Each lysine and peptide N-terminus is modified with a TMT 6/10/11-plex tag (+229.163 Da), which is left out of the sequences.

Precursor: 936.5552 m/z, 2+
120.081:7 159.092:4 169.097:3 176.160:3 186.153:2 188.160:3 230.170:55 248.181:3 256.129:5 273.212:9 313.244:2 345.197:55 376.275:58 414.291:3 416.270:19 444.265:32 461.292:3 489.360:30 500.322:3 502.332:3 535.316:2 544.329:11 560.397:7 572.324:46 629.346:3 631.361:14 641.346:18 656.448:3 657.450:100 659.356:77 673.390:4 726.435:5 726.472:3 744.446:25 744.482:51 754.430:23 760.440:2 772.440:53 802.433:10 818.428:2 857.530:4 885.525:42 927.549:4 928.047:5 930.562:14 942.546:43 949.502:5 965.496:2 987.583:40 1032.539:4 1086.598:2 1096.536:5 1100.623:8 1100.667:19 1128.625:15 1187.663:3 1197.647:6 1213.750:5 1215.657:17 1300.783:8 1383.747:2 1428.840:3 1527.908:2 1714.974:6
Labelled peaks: 159.092 is immonium W | 169.097 is internal PA | 230.170 is tag ion | 256.129 is internal SPA | 345.197 is b(1) | 376.275 is y(1) | 416.270 is a(2) | 444.265 is b(2) | 489.360 is y(2) | 544.329 is a(3) | 560.397 is y(3) | 572.324 is b(3) | 631.361 is a(4) | 641.346 is b(4)-H2O | 657.450 is y(4) | 659.356 is b(4) | 726.472 is y(5)-H2O | 744.446 is a(5) | 744.482 is y(5) | 754.430 is b(5)-H2O | 772.440 is b(5) | 857.530 is a(6) | 885.525 is b(6) | 927.549 is precursor-H2O^2 | 928.047 is precursor-NH3^2 | 930.562 is y(6) | 942.546 is b(7) | 987.583 is y(7) | 1100.623 is a(8) | 1100.667 is y(8) | 1128.625 is b(8) | 1187.663 is a(9) | 1197.647 is b(9)-H2O | 1213.750 is y(9) | 1215.657 is b(9) | 1300.783 is y(10) | 1383.747 is b(11) | 1428.840 is y(11) | 1527.908 is y(12)
Likeliest peptide: DVQSILGWSPALK
Confidence: 0.99
PTMs: only the fixed ones | Formula: C81[13C]8H144N18[15N]2O23 | Error: +1.9 ppm | Matched intensity: 91% | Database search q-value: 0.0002 | Observed mass: 1871.096 Da

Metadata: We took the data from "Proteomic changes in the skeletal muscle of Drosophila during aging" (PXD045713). Sample source (organism): Drosophila melanogaster. Sample details: run type: fraction series; strain: w1118; material: thorax (skeletal muscle), male; mixed conditions: age 1 week and 8 weeks; fraction: 12. Digest: trypsin. Fragmentation: HCD; instrument: Orbitrap Fusion.